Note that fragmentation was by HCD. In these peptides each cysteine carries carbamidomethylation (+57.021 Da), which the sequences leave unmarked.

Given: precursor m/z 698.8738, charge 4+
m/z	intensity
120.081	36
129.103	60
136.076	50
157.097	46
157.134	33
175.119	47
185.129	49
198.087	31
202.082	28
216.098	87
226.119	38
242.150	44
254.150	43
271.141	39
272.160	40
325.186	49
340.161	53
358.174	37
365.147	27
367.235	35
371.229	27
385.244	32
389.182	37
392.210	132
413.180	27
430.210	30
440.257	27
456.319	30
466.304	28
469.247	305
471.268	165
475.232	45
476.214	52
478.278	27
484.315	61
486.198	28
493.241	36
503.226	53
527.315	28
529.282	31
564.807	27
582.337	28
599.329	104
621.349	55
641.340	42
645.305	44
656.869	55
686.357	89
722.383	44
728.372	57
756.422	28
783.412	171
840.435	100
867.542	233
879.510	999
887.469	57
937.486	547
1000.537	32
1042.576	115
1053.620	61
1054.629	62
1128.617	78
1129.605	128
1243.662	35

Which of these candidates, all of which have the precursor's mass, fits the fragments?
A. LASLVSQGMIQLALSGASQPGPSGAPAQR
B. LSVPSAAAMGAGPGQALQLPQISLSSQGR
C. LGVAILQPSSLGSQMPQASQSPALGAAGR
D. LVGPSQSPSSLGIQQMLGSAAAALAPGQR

Select A (LASLVSQGMIQLALSGASQPGPSGAPAQR).

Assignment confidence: 99%
Ions assigned: 175.119 y1, 471.268 y4, 599.329 y6, 686.357 y7, 783.412 y8, 392.210 y8(2+), 840.435 y9, 937.486 y10, 469.247 y10(2+), 185.129 b2, 272.160 b3, 385.244 b4, 484.315 b5, 756.422 b8, 887.469 b9, 1000.537 b10, 1128.617 b11, 254.150 b3-H2O, 367.235 b4-H2O, 466.304 b5-H2O, 157.134 a2, 456.319 a5, 198.087 int(SQ-H2O), 216.098 int(SQ), 226.119 int(QP), 242.150 int(IQ), 371.229 int(ASLV), 430.210 int(QGMI)